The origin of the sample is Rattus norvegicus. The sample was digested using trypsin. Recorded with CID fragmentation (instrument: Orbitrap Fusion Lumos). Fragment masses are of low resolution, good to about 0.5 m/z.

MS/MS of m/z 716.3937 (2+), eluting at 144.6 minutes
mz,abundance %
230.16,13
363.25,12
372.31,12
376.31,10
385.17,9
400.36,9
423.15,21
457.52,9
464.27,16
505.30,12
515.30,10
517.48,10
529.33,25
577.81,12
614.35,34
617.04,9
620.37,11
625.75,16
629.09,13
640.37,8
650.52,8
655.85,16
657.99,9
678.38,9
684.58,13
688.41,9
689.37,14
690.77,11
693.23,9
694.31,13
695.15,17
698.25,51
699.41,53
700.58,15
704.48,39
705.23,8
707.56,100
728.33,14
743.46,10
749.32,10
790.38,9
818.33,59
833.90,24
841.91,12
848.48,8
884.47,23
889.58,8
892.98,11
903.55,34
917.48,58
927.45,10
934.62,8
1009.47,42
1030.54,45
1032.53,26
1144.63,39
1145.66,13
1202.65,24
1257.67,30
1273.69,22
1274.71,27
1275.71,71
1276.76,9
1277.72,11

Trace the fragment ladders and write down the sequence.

Precursor at m/z 716.3937 and 2+, hence neutral mass 1430.773 Da.

Take water plus a proton (19.018) as the start and read the y series from the C-terminus:
y ion 515.30: +496.28 = a gap (residues unknown)
y ion 614.35: +99.05 = V
y ion 743.46: +129.11 = E
y ion 903.55: +160.09 = C(+57.02)
y ion 1032.53: +128.98 = E
Beyond the last y ion, up to the whole peptide (MH+): 399.25 = possibly A + V, or G + L/I, after taking off the terminal +229.16 (order not shown)

b series | from N-terminus | start H+ (1.007):
b2 400.36: +399.35 = possibly A + V, or G + L/I, after taking off the terminal +229.16 (order not shown)
b3 529.33: +128.97 = E
b4 689.37: +160.04 = C(+57.02)
b5 818.33: +128.96 = E
b6 917.48: +99.15 = V
b7 1030.54: +113.06 = L/I
b8 1144.63: +114.09 = N
b9 1257.67: +113.04 = L/I
Mass difference, last b ion to MH+ minus H2O: 156.10 = R

So far the sequence reads <gap 399.35>EC(cam)EVLNLR, with masses in place of the unread parts. Each L may be isoleucine.

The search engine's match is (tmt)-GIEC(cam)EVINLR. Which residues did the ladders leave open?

(tmt)-GI accounts for the 399.35 gap (calc. 399.268).
Its calculated mass is 1430.775 Da, and the precursor gives 1430.773.

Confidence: 0.99
What each peak is:
707.56: prec-18^2
818.33: b5
917.48: b6
1030.54: b7
1144.63: b8
614.35: y5
903.55: y7
1257.67: b9
1032.53: y8
529.33: b3
689.37: b4
372.31: a2
515.30: y4
743.46: y6
400.36: b2
790.38: a5
889.58: a6